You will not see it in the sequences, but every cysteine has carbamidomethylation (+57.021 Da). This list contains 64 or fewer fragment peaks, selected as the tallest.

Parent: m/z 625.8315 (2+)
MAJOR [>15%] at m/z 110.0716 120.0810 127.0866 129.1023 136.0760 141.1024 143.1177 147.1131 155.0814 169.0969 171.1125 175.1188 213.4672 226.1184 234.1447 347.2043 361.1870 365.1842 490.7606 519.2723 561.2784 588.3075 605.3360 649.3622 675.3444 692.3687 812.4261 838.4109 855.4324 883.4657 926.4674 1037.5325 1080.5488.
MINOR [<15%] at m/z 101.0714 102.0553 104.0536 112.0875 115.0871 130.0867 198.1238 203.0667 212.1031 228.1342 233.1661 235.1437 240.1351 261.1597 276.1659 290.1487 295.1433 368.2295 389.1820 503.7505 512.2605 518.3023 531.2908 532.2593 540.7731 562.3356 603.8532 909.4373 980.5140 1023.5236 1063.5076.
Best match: GIGPAYSSK(+43.01)ATR
Match confidence: probable, 90%
Lower-ranked matches: none in contention
Modifications: carbamylation on K9
Elemental formula: C53H87N17O18
Calculated monoisotopic mass: 1249.6415 Da
Explained intensity: 59%
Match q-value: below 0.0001
Measured neutral mass: 1249.648 Da
Interpreted peaks:
112.0875 → Imm-R-NH3
127.0866 → internal-GP-CO
136.0760 → Imm-Y
141.1024 → internal-PA-CO
143.1177 → a_2
155.0814 → internal-GP
169.0969 → internal-PA
171.1125 → b_2
175.1188 → y_1
226.1184 → internal-GPA
228.1342 → b_3
276.1659 → y_2
347.2043 → y_3
389.1820 → internal-GPAY
503.7505 → y_9-NH3^2+
512.2605 → y_9^2+
518.3023 → y_4
532.2593 → y_10-NH3^2+
540.7731 → y_10^2+
588.3075 → y_5-NH3
605.3360 → y_5
675.3444 → y_6-NH3
692.3687 → y_6
838.4109 → y_7-NH3
855.4324 → y_7
909.4373 → y_8-NH3
926.4674 → y_8
1023.5236 → y_9
1063.5076 → y_10-NH3
1080.5488 → y_10

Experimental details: Sampled organism(s): Dreissena polymorpha. Proteins were proteolysed with trypsin. Acquisition was done on Q Exactive HF.